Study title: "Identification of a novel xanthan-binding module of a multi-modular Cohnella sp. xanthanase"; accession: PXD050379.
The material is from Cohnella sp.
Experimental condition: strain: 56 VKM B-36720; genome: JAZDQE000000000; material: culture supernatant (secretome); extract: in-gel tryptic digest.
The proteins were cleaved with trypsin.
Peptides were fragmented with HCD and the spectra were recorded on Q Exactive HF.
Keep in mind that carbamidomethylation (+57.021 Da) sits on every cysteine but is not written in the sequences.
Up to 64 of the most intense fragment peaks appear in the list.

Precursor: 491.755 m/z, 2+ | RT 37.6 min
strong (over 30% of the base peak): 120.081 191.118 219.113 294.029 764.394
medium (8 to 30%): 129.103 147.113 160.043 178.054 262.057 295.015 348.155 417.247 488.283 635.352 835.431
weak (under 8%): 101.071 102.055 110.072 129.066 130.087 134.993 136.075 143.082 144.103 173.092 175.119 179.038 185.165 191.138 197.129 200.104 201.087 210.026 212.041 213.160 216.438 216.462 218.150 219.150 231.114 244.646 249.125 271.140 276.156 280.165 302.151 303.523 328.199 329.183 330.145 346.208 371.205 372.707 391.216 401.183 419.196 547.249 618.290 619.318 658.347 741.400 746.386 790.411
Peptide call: FAEFAAQAK
Conf.: very high
PTMs: none | Elemental formula: C46H67N11O13 | Share of listed intensity explained: 69% | Protein match: VWA domain-containing protein (KB449_22280, A0ABT6TLJ3) | Order taken from the database: none
Ions assigned:
- 147.113: y(1)
- 218.150: y(2)
- 346.208: y(3)
- 417.247: y(4)
- 488.283: y(5)
- 244.646: y(5)(2+)
- 635.352: y(6)
- 764.394: y(7)
- 835.431: y(8)
- 219.113: b(2)
- 348.155: b(3)
- 129.103: y(1)-H2O
- 130.087: y(1)-NH3
- 328.199: y(3)-H2O
- 329.183: y(3)-NH3
- 746.386: y(7)-H2O
- 330.145: b(3)-H2O
- 191.118: a(2)
- 143.082: int(AA)
- 173.092: int(AE-CO)
- 200.104: int(AQ)
- 201.087: int(AE)
- 271.140: int(AAQ)
- 419.196: int(AEFA)
- 101.071: immonium Q
- 102.055: immonium E
- 120.081: immonium F